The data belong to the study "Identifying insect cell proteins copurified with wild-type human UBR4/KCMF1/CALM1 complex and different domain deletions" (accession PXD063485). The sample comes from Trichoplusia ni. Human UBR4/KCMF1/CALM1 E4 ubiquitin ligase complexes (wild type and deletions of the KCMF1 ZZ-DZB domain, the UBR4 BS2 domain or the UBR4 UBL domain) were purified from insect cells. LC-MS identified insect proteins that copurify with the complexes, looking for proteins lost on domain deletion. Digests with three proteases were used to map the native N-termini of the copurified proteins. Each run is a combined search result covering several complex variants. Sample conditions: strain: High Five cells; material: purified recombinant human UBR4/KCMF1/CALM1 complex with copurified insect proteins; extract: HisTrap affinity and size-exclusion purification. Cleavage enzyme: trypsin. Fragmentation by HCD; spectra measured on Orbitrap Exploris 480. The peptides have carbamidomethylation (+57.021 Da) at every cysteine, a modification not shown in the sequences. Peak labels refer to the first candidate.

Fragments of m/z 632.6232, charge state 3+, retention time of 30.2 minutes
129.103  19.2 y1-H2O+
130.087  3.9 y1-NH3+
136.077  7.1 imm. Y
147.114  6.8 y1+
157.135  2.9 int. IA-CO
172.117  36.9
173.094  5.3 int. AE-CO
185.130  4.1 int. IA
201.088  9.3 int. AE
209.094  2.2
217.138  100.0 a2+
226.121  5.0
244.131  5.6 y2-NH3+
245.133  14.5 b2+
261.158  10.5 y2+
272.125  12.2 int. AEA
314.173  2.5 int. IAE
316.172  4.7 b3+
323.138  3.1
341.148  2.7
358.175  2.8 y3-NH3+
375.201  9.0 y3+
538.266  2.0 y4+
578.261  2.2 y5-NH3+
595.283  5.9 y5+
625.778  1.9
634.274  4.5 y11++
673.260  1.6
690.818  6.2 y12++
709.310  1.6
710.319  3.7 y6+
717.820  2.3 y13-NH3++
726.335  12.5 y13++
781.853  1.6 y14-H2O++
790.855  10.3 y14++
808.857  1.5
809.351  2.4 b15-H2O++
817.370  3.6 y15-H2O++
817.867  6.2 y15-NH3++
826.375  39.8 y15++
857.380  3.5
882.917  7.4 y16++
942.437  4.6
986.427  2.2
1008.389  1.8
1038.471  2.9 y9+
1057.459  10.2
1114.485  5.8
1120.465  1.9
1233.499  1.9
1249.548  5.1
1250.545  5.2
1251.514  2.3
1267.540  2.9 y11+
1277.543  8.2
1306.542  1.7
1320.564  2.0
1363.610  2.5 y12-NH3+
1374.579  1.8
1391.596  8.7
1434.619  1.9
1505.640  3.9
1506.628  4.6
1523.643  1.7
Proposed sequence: MIAEALNDRGDDGYNNK [very strong]
Error: -0.1 ppm; Bond coverage: 13 of 16; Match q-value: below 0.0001; Observed mass: 1894.848 Da; Order not fixed by the main ion series: N7-D8, R9-D11